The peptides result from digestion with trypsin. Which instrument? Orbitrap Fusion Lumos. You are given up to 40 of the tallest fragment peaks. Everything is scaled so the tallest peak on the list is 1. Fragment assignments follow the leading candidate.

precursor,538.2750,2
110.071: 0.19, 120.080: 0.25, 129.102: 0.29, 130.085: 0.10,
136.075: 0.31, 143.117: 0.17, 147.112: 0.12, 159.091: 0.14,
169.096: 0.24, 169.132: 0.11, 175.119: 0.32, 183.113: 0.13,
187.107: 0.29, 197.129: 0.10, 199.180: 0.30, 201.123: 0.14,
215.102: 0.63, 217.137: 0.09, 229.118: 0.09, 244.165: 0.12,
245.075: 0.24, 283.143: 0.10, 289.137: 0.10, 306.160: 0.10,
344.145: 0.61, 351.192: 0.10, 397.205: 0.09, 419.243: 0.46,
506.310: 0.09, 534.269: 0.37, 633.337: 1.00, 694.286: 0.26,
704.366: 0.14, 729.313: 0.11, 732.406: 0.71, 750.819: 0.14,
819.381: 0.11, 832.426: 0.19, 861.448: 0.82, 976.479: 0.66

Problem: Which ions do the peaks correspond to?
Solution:
| m/z | ion |
|---|---|
| 175.119 | y1 |
| 306.160 | y2 |
| 419.243 | y3 |
| 534.269 | y4 |
| 633.337 | y5 |
| 732.406 | y6 |
| 861.448 | y7 |
| 976.479 | y8 |
| 215.102 | b2 |
| 344.145 | b3 |
| 187.107 | a2 |
| 201.123 | internal EV-CO |
| 229.118 | internal EV |
| 245.075 | internal DE |

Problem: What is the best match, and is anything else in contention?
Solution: VDEVVDIMR
Estimated probability: 0.99

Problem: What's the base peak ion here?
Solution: Ion: y5. m/z: 633.337. Corresponds to the last 5 residues (VDIMR), charge 1+.